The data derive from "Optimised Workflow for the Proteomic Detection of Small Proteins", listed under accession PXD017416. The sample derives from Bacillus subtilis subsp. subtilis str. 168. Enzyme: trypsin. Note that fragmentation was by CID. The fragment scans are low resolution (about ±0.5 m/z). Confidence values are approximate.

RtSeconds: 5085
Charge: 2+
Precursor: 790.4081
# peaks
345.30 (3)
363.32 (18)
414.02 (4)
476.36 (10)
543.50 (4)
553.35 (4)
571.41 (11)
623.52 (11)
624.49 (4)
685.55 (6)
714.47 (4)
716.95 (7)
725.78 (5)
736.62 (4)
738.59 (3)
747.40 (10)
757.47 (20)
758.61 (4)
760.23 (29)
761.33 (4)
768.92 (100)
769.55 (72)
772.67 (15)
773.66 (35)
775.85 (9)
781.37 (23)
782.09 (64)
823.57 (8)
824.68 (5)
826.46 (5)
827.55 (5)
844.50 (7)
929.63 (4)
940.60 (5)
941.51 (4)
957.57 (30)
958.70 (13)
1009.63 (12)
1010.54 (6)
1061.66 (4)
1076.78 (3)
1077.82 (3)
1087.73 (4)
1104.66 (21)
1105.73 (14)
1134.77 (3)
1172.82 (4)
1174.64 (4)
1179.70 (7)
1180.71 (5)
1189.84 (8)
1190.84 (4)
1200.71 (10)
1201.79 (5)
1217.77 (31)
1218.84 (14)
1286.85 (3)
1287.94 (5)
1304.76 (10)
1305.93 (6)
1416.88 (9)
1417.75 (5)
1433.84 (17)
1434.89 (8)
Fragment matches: 363.32 y3; 476.36 y4; 623.52 y5; 736.62 y6; 823.57 y7; 1009.63 y9; 1179.70 y11; 571.41 b5; 757.47 b7; 844.50 b8; 957.57 b9; 1104.66 b10; 1217.77 b11; 1304.76 b12; 1433.84 b13; 345.30 y3-H2O; 553.35 b5-H2O; 826.46 b8-H2O; 827.55 b8-NH3; 940.60 b9-NH3; 1087.73 b10-NH3; 1200.71 b11-NH3; 1286.85 b12-H2O; 1416.88 b13-NH3; 543.50 a5; 929.63 a9; 781.37 parent-H2O++; 624.49 y5 isotope; 758.61 b7 isotope; 824.68 y7 isotope; 941.51 b9-NH3 isotope; 958.70 b9 isotope; 1010.54 y9 isotope; 1180.71 y11 isotope; 1201.79 b11-NH3 isotope; 1218.84 b11 isotope; 1305.93 b12 isotope; 1417.75 b13-NH3 isotope; 1434.89 b13 isotope
Hits:
  (carb)-SNRGIGESLFISEK (80%)
Measured neutral mass: 1578.802 Da